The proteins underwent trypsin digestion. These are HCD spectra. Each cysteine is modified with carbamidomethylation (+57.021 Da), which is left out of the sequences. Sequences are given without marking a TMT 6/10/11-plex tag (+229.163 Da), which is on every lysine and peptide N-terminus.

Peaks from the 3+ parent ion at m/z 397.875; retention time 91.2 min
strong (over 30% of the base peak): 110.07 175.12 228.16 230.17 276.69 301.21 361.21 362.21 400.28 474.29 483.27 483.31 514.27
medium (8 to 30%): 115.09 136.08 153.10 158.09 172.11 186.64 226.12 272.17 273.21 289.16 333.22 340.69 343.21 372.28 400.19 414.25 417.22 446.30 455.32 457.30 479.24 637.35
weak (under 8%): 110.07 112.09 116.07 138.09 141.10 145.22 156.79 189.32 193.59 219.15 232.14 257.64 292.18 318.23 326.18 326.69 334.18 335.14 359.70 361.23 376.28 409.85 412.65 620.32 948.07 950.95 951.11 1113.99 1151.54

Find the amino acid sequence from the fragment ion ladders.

Precursor m/z 397.875, charge 3+, neutral mass 1190.603 Da.

y ladder from the C-terminus, baseline water + proton = 19.018:
y1 175.12: +156.10 = R
y2 232.14: +57.02 = G
y3 289.16: +57.02 = G
y4 417.22: +128.06 = Q
y5 514.27: +97.05 = P
Subtracting the last y ion from MH+: 677.34 = a stretch of undetermined residues

b ions in order from the N-terminus, measured from a proton (1.007):
b1 301.21: +300.20 = A with the terminal +229.16
b2 400.28: +99.07 = V

Between the cleavages of b 400.28 and y 514.27, by the precursor mass: 278.07 = possibly M + M(+15.99) (order not shown)

Sequence with mass gaps: AV[gap 278.07]PQGGR.

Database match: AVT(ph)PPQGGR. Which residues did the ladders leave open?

T(ph)P accounts for the 278.07 gap (calc. 278.067).
Peptide mass: 1190.601 Da (calculated).

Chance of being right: 99%
Peak assignments: 514.27 y5, 230.17 tag ion, 301.21 b1, 175.12 y1, 483.31 b3-H3PO4, 400.28 b2, 273.21 a1, 158.09 y1-NH3, 372.28 a2, 289.16 y3, 400.19 y4-NH3, 417.22 y4, 112.09 immonium R-NH3, 257.64 y5++, 232.14 y2